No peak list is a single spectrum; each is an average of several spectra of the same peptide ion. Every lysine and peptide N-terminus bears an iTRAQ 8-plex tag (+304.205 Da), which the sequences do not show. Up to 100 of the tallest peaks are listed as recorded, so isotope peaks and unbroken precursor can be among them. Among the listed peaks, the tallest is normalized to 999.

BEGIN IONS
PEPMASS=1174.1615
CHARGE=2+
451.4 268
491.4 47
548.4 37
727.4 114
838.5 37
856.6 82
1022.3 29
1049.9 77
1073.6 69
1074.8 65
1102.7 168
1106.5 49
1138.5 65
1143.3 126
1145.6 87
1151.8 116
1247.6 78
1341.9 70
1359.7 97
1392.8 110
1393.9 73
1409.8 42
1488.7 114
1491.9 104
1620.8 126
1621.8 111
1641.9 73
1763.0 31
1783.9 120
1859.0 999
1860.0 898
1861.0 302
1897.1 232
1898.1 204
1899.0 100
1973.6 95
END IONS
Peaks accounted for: 451.4 is y1 +K, 727.4 is y3 +YI, 856.6 is y4 +E, 1102.7 is y6 +FV, 1359.7 is y9 +LSG, 1488.7 is y10 +E, 1859.0 is y13 +PSW, 1392.8 is b10, 1491.9 is b11 +V, 1620.8 is b12 +E, 1783.9 is b13 +Y, 1897.1 is b14 +I, 838.5 is y4-H2O, 1341.9 is y9-H2O, 1073.6 is a7, 1393.9 is b10 isotope, 1621.8 is b12 isotope, 1860.0 is y13 isotope, 1898.1 is b14 isotope
Potential peptides:
1. AIPSWELSGFVEYIK | confident
Chemical formula: C98[13C]14H171N23[15N]2O29 | Calculated mass: 2346.3085 Da | Explained intensity: 74% | Cleavages seen: 9 of 14 | Protein's organism: Arabidopsis thaliana

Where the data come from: The sample under study is from Arabidopsis thaliana. Fragmentation used: CID. Fragment masses are of low resolution, good to about 0.5 m/z.